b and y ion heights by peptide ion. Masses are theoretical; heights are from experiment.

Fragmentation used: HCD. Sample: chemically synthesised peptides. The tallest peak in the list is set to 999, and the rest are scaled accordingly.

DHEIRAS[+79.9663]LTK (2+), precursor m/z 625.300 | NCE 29
BEGIN PEAKS
147.113 709 y1
248.160 430 y2
253.093 999 b2
361.245 180 y3
382.136 450 b3
722.358 130 b6
997.508 200 y8
END PEAKS

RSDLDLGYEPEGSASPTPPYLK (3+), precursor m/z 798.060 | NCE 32
BEGIN PEAKS
147.113 70 y1
260.197 50 y2
309.186 20 y5++
359.167 70 b3
379.196 40 b7++
408.237 70 y7++
423.260 10 y3
451.753 20 y8++
460.727 10 b8++
472.251 50 b4
520.313 90 y4
525.249 20 b9++
587.278 310 b5
617.366 839 y5
672.346 240 y13++
700.362 150 b6
710.323 20 b13++
718.413 70 y6
757.384 509 b7
815.466 370 y7
902.498 300 y8
920.447 370 b8
973.535 130 y9
1049.490 999 b9
1060.567 70 y10
1117.589 200 y11
1246.631 60 y12
1275.585 60 b11
1332.607 20 b12
1343.684 200 y13
1419.639 10 b13
1490.676 10 b14
1577.708 30 b15
END PEAKS

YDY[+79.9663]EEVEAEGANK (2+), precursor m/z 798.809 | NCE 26
BEGIN PEAKS
147.113 70 y1
261.156 190 y2
279.098 300 b2
332.193 80 y3
389.214 509 y4
518.257 280 y5
522.127 450 b3
589.294 609 y6
651.170 380 b4
659.764 20 y11++
717.277 80 y12++
718.337 999 y7
780.212 400 b5
817.405 649 y8
879.281 280 b6
946.448 490 y9
1008.323 190 b7
1075.490 280 y10
1079.360 90 b8
1208.403 90 b9
1265.425 50 b10
1318.520 420 y11
1433.547 110 y12
END PEAKS

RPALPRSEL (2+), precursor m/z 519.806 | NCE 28
BEGIN PEAKS
132.102 160 y1
254.161 70 b2
261.145 20 y2
325.198 30 b3
346.222 340 b6++
348.177 20 y3
389.738 90 b7++
438.282 300 b4
441.756 300 y8++
454.259 829 b8++
601.330 100 y5
714.414 50 y6
785.452 100 y7
882.504 999 y8
END PEAKS

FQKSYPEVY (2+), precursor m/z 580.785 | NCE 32
BEGIN PEAKS
182.081 999 y1
276.134 320 b2
281.150 440 y2
376.192 60 b6++
404.229 70 b3
410.192 10 y3
440.714 110 b7++
491.261 130 b4
507.245 220 y4
654.325 320 b5
670.308 40 y5
751.377 30 b6
880.420 559 b7
885.435 190 y7
979.488 100 b8
1013.494 20 y8
END PEAKS

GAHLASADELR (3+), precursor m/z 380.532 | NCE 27
BEGIN PEAKS
175.119 270 y1
266.125 300 b3
266.640 40 y4++
269.143 30 b6++
288.203 699 y2
302.158 20 y5++
304.661 20 b7++
379.209 200 b4
417.246 579 y3
450.246 240 b5
532.273 999 y4
537.278 270 b6
603.310 210 y5
608.315 60 b7
690.342 50 y6
723.342 40 b8
END PEAKS